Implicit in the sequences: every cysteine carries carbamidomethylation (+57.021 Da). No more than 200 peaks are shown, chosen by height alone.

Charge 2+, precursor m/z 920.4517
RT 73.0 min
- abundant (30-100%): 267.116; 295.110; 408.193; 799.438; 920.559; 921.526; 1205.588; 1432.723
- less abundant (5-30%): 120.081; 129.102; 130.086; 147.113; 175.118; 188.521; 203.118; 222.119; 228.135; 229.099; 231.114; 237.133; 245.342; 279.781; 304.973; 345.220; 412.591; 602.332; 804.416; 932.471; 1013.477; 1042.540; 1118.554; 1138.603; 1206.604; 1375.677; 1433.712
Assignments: 1432.723 is y13; 267.116 is a2; 295.110 is b2; 408.193 is b3; 1205.588 is y10; 175.118 is y1; 1375.677 is y12; 120.081 is immonium F; 932.471 is y8; 1118.554 is y9; 804.416 is y7; 345.220 is y3; 228.135 is int. IGG; 602.332 is y5; 231.114 is b2-CH4SO
Suggested sequence: M[+15.9949]FIGGLSWQTTQEGLR (secure, 99%)
Mods: oxidation on M1 | Calculated mass: 1838.8985 Da | Backbone bonds with an ion: 10 of 15 | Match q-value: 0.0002 | Protein match: RNA-binding protein Musashi homolog 1 (Msi1, Q61474) | Protein positions: 22-37 | Organism: Mus musculus | Measured neutral mass: 1838.889 Da

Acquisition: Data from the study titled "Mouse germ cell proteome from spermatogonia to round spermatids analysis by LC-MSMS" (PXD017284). Sample species: Mus musculus. Experimental condition: material: male germ cells; fraction: fraction 5. Peptides were generated by digestion with trypsin. The mass spectrometer used was Q Exactive HF, with HCD as the fragmentation method.